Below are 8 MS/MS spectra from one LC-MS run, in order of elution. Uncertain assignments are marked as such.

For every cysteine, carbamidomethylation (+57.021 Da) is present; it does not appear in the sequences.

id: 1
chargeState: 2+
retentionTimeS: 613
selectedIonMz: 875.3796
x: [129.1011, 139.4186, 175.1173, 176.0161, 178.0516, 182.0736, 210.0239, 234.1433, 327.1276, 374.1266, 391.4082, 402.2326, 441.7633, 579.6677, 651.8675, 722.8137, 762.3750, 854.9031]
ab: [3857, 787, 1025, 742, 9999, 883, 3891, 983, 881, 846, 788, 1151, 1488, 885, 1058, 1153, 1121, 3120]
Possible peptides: unknown

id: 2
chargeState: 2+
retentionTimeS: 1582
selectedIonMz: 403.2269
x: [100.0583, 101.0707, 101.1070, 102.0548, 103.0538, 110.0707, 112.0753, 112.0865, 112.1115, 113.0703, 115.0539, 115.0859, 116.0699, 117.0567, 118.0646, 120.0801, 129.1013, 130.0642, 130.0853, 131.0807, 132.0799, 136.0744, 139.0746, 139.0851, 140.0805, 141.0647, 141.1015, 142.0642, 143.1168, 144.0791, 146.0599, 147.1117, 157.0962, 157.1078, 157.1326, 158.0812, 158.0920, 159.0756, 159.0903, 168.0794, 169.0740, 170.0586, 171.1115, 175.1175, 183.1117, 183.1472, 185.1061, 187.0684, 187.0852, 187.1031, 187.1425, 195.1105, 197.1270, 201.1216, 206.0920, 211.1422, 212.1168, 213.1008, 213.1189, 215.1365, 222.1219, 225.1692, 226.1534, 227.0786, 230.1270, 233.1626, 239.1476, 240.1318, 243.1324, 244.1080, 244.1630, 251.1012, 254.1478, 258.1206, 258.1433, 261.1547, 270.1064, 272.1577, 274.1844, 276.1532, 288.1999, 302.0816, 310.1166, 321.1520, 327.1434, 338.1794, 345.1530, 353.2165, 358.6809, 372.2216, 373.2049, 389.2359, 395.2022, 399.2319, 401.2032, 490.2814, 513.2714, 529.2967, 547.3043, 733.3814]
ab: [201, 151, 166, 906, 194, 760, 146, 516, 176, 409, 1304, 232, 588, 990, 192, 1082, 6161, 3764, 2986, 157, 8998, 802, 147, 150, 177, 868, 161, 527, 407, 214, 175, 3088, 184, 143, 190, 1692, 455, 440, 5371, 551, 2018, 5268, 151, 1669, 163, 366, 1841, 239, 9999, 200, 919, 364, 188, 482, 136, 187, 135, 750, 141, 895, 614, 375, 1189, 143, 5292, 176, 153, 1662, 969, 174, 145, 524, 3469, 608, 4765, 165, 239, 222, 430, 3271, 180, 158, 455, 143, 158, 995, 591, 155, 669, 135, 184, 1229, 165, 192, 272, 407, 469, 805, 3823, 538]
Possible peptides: no confident match

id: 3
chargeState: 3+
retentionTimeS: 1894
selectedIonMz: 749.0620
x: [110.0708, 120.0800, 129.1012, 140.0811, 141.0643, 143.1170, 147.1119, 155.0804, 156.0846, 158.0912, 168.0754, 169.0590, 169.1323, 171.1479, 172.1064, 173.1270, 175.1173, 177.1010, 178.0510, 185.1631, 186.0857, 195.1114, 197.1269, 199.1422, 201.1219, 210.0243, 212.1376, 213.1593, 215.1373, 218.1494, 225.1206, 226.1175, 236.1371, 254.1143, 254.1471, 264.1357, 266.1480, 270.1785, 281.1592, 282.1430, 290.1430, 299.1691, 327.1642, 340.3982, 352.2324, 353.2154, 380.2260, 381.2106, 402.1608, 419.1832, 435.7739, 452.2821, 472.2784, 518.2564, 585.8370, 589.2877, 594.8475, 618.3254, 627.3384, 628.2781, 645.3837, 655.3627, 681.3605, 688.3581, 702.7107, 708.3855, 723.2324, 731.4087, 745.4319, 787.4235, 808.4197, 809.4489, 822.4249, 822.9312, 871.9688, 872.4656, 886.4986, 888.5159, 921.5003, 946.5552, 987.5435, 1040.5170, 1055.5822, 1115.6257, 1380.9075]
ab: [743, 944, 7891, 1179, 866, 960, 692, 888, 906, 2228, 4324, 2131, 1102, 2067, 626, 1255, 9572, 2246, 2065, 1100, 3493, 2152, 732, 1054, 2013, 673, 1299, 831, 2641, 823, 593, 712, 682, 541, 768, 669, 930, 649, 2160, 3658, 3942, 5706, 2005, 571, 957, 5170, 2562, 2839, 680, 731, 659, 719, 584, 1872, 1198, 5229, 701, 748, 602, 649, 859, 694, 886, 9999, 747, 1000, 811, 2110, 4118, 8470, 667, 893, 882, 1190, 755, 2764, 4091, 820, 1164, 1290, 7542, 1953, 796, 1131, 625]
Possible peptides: none found

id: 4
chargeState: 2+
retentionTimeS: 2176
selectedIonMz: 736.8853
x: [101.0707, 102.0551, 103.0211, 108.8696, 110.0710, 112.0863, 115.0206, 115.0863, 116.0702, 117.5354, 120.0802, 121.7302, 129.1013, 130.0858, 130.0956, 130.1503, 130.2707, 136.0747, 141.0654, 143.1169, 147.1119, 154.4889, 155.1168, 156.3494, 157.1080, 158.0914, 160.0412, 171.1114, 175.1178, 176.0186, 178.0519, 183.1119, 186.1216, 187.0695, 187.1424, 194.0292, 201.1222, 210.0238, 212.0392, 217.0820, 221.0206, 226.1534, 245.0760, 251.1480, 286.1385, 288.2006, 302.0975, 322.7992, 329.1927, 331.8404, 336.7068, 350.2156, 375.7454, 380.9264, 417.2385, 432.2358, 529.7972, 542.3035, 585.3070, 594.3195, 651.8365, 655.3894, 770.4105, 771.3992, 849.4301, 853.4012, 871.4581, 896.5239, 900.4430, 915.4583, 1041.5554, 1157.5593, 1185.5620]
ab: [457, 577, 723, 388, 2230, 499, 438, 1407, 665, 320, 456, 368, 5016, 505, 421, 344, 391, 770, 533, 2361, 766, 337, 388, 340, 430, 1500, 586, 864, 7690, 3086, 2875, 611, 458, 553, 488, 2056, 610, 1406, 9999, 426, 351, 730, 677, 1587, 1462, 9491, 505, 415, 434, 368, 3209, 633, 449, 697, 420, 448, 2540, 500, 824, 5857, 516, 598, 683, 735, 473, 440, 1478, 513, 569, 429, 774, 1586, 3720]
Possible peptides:
  VADEGLTDRVEIR (85%)
Peak labels:
- immonium E, 102.0551
- immonium R-NH3, 112.0863
- a2, 143.1169
- y1-H2O, 157.1080
- y1-NH3, 158.0914
- b2, 171.1114
- y1, 175.1178
- internal AD, 187.0695
- internal TD, 217.0820
- internal DE, 245.0760
- b3, 286.1385
- y2, 288.2006
- internal DEG, 302.0975
- y3, 417.2385
- y9^2+, 529.7972
- y10-H2O^2+, 585.3070
- y10^2+, 594.3195
- y11^2+, 651.8365
- y5-NH3, 655.3894
- y6-NH3, 770.4105
- y7-NH3, 871.4581
- y9-NH3, 1041.5554
- b11, 1185.5620

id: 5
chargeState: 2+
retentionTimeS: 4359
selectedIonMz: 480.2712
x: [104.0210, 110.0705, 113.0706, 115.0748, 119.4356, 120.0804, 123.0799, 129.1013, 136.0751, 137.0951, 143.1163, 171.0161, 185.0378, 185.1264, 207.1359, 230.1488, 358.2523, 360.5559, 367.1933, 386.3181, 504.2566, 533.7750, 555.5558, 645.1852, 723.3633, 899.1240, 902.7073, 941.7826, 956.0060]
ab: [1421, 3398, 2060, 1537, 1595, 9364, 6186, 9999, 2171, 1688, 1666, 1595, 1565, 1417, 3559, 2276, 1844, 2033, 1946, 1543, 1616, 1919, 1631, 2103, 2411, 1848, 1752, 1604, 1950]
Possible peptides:
  KVVEDLEK (60%)
Peak labels:
- y1-H2O, 129.1013
- y4, 504.2566

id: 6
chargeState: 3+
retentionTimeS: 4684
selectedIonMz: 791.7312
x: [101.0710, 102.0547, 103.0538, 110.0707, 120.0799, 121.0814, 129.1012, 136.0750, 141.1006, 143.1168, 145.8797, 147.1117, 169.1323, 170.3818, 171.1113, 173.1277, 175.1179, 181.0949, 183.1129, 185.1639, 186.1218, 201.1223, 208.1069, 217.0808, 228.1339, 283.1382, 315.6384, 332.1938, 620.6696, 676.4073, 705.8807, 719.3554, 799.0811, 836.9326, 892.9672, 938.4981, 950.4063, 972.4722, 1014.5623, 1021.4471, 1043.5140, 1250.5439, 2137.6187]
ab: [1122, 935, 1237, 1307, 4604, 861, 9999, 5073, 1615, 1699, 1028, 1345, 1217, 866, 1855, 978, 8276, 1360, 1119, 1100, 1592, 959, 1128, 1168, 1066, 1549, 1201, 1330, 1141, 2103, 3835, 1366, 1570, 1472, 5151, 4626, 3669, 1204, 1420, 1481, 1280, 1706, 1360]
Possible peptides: no peptide assigned

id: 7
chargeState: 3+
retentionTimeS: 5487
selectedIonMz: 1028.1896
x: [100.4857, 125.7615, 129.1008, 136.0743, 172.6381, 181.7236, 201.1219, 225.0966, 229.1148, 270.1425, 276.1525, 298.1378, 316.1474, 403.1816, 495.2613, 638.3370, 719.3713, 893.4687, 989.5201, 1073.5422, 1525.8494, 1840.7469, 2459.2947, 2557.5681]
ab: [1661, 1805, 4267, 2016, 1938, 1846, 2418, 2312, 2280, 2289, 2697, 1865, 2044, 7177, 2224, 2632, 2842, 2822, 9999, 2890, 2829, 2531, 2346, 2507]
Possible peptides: unassigned

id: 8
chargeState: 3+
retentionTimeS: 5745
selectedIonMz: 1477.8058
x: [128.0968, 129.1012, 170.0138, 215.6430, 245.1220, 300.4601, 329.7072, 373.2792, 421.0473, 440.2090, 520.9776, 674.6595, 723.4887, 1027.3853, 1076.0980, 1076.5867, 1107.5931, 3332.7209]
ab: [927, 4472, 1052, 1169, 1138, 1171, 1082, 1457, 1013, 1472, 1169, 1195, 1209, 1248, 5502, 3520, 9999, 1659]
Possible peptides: unassigned

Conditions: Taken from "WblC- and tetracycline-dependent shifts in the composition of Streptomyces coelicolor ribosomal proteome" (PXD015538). Sample origin: Streptomyces coelicolor A3(2). The sample: strain: A3(2); material: 70S ribosome fraction; genotype: wblC deletion mutant; treatment: tetracycline; dose: 0.25 µg/ml; time: 2 h. Digestion protease: trypsin. Setup: Q Exactive, HCD.